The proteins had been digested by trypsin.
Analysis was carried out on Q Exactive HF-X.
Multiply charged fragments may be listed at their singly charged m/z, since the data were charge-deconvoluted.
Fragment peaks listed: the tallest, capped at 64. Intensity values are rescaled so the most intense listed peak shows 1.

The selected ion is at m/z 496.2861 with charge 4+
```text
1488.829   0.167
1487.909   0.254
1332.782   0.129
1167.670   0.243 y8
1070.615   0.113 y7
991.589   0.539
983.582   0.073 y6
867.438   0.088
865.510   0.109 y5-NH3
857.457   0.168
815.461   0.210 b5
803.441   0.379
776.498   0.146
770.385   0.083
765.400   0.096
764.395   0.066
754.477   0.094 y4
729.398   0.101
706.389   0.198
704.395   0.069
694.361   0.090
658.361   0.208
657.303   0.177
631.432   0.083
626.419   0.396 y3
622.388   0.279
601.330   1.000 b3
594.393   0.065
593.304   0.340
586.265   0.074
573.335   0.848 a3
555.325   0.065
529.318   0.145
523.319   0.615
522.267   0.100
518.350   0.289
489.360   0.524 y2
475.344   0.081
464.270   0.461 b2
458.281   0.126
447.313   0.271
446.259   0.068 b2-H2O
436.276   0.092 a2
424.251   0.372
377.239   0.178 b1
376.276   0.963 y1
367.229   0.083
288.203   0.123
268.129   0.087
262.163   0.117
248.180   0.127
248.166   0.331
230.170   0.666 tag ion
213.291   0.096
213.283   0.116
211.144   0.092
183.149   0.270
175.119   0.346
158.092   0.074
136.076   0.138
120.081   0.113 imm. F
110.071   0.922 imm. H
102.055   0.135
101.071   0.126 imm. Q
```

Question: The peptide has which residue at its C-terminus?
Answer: K (lysine).

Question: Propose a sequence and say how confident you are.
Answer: [TMT6plex]-FSHITPSTQQHLK[TMT6plex]
Probability: 99%

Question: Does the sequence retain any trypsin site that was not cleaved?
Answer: Count: 0.